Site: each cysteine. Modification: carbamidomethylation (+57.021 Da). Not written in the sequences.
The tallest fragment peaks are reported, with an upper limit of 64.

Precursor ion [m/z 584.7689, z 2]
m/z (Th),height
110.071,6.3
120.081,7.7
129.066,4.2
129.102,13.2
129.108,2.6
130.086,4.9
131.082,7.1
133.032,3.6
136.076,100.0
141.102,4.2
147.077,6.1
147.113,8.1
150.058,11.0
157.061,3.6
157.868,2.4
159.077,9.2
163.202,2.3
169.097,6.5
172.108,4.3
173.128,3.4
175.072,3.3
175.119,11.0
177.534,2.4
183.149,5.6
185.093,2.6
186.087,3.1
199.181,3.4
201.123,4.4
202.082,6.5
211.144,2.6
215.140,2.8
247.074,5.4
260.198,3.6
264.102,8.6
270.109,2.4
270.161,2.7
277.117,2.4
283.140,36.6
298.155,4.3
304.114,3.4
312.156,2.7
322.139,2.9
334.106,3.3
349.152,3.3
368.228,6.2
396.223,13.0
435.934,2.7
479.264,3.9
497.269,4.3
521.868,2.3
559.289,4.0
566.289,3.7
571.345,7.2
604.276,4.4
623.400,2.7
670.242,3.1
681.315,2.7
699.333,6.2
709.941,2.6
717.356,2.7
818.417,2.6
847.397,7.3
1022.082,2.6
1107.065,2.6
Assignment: SAYPGQITSNM
How sure: very high, 99%
Calculated monoisotopic mass: 1167.5230 Da
Bond coverage: 6 of 10
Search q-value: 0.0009
From protein: Serine protease 1 (PRSS1, P00760)
Protein positions: 173-183
Taxon: Bos taurus
Ions assigned:
mz,ion
150.06,y1+
264.10,y2+
847.40,y8+
159.08,b2+
322.14,b3+
604.28,b6+
717.36,b7+
247.07,y2-NH3+
334.11,y3-NH3+
131.08,a2+
186.09,int. GQ
202.08,int. SN
215.14,int. IT
283.14,int. PGQ
396.22,int. PGQI
497.27,int. PGQIT
136.08,Y immonium

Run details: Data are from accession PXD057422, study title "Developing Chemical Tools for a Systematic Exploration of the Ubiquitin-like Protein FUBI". The sample was obtained from Homo sapiens. Experimental condition: strain: HEK293T; material: cell lysate pulldown; extract: neutravidin affinity pulldown. Proteins were subjected to digestion with trypsin. The instrument was Orbitrap Exploris 480. Fragment peaks have been charge-reduced to 1+ wherever their charge could be determined.